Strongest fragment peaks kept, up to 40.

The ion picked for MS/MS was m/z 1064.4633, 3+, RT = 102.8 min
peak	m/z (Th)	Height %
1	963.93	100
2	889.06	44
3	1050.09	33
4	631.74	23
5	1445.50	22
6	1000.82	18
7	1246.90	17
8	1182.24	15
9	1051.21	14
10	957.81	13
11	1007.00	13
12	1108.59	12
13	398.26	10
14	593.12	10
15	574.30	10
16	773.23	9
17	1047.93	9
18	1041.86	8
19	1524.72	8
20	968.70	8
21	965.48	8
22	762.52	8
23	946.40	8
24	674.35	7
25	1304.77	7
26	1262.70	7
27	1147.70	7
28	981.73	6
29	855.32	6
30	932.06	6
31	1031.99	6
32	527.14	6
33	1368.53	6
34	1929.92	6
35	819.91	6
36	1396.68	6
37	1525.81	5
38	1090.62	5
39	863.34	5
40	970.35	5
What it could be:
* [Acetyl]-MEPGGADEFVPQDHDFDDRDEQNEK[TMT6plex] (99%)
Calculated mass: 3190.3625 Da
Mass error: +1.8 ppm
Cleavages seen: 13 of 24
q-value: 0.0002
Species: Paratrimastix pyriformis
Residues the ladder does not order: G5-D7, V10-P11, H14-D15, F16-D17, R19-K25
Identified fragments: [(963.93, "y23+++"), (889.06, "y12++"), (1050.09, "y15-H2O++"), (631.74, "y8++ or y13+++"), (1445.50, "y23++"), (1246.90, "y18++"), (1182.24, "y17++"), (957.81, "y23-H2O+++"), (1007.00, "y24+++"), (1108.59, "y16++"), (593.12, "y12+++"), (574.30, "y7++"), (1524.72, "y10"), (965.48, "b17++"), (946.40, "y13++"), (674.35, "y14+++"), (1262.70, "y8"), (1147.70, "y7"), (1368.53, "y21++"), (1929.92, "b17"), (1396.68, "y22++"), (1525.81, "y10 isotope")]

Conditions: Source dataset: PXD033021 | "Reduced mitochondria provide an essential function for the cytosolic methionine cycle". Sample origin: Paratrimastix pyriformis. Sample details: material: cells; tmt channels: differential centrifugation subcellular fractions (LOPIT). Protease for the digest: trypsin. Fragment spectra were generated by CID and measured on Orbitrap Fusion. Fragments were measured at unit resolution, so match them within 0.5 m/z.